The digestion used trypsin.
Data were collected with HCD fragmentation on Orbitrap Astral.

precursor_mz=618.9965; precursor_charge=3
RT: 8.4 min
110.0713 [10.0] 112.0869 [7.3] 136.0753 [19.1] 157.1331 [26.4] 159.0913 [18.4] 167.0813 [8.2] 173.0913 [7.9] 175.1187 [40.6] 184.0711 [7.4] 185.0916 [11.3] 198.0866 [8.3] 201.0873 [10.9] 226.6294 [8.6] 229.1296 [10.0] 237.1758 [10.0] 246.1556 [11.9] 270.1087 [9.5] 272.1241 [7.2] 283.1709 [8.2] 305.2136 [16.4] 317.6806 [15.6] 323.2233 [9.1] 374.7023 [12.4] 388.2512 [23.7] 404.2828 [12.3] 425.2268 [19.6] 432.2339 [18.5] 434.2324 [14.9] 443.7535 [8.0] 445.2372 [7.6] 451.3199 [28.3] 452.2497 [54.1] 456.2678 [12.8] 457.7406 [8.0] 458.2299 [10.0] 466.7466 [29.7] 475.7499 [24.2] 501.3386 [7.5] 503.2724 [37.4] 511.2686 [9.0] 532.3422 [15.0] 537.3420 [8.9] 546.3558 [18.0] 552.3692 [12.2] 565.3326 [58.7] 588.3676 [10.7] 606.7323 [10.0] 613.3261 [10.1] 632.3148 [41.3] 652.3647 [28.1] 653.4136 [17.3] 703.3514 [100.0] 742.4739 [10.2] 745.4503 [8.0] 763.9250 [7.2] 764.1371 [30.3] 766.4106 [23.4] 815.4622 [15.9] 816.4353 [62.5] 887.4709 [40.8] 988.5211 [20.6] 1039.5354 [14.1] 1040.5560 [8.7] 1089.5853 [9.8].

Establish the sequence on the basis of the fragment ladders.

The precursor ion (m/z 618.9965, charge 3+) has a neutral mass of 1853.968 Da.

y series | from C-terminus | start H2O + H+ (19.018):
y1 175.1187: +156.1009 = R
y2 246.1556: +71.0369 = A
y3 432.2339: +186.0783 = W
y4 503.2724: +71.0385 = A
y5 632.3148: +129.0424 = E
y6 703.3514: +71.0366 = A
y7 816.4353: +113.0839 = L/I
y8 887.4709: +71.0356 = A
y9 988.5211: +101.0502 = T
Mass difference, last y ion to MH+: 866.45 = residues left unassigned

b series | from N-terminus | start H+ (1.007):
b1 452.2497: +451.2424 = M(+15.99) with the terminal +304.21
b2 565.3326: +113.0829 = L/I
b3 652.3647: +87.0321 = S
b4 766.4106: +114.0459 = N
b ion 1039.5354: +273.1248 = a gap (could be C(+57.02) + L/I, or S + W, in either order)

Given the precursor mass, the b ion at 766.4106 and the y ion at 988.5211 break bonds that are 101.05 apart: T

We match the spectrum to [+304.2071]-M[+15.9949]LSNTTAIAEAWAR, calculated mass 1853.963 Da. The ladders do not distinguish L from I.

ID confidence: confident, 99%
Peak identities: 703.35 y6, 816.44 y7, 565.33 b2, 452.25 b1, 632.31 y5, 887.47 y8, 175.12 y1, 503.27 y4, 652.36 b3, 766.41 b4, 988.52 y9, 432.23 y3, 159.09 immonium W, 305.21 tag ion, 1039.54 b7, 246.16 y2, 201.09 internal AE, 588.37 b3-CH4SO, 229.13 y2-NH3, 537.34 a2, 173.09 internal TA, 501.34 b2-CH4SO, 112.09 immonium R-NH3, 272.12 internal AEA